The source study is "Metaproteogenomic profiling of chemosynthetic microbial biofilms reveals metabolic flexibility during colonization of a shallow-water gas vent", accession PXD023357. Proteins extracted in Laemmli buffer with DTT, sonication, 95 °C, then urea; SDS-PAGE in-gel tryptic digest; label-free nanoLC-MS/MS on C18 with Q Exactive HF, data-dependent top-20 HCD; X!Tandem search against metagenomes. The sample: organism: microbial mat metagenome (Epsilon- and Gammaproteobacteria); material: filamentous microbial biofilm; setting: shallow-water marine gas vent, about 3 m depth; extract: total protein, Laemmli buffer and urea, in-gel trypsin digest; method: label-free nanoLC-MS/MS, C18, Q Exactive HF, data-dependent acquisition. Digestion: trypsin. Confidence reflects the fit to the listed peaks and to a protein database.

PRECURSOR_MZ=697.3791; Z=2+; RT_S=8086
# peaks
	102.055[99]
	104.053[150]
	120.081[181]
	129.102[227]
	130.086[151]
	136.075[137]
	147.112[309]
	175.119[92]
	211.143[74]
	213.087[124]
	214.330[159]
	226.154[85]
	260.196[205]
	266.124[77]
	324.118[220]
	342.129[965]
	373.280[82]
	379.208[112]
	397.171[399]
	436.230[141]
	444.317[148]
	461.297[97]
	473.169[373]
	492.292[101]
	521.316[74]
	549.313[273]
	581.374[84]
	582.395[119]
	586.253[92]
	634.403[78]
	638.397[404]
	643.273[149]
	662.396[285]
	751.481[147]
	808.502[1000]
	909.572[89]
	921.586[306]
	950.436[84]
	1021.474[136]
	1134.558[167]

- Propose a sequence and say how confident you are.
  [-17.0265]-QTEMLGLGHAILK
Estimated probability: 0.99
Competing matches: n/a

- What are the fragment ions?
  102.06 is immonium E; 104.05 is immonium M; 129.10 is y1-H2O; 130.09 is y1-NH3; 147.11 is y1; 213.09 is b2; 260.20 is y2; 266.12 is internal GHA; 324.12 is b3-H2O; 342.13 is b3; 373.28 is y3; 379.21 is internal LGHA; 444.32 is y4; 461.30 is y9++; 473.17 is b4; 581.37 is y5; 586.25 is b5; 638.40 is y6; 643.27 is b6; 751.48 is y7; 808.50 is y8; 921.59 is y9; 950.44 is b9; 1021.47 is b10; 1134.56 is b11